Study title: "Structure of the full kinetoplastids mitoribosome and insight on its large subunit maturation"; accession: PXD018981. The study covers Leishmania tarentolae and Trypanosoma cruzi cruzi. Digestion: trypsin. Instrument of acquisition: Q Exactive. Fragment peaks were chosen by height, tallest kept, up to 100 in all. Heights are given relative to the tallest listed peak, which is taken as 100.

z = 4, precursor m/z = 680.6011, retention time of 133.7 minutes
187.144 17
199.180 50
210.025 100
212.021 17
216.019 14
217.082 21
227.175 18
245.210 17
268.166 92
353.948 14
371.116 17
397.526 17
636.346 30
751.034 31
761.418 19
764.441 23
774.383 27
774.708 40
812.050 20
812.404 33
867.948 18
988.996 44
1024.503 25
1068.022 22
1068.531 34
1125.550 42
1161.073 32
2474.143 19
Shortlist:
- ATLIADSADSYSHFYTVLKDFARK: low
- ATLLADSADSYSHFYTVLKDFARK: low
The sequence fits with Ile and with Leu.
Ion assignments (top candidate): 268.166 -> b3-18 | 636.346 -> y5 | 764.441 -> y6 | 774.383 -> y20(3+) | 988.996 -> y16(2+) | 1024.503 -> y17(2+) | 1068.022 -> y18(2+) | 1068.531 -> y18(2+) 13C | 1125.550 -> y19(2+) | 1161.073 -> y20(2+)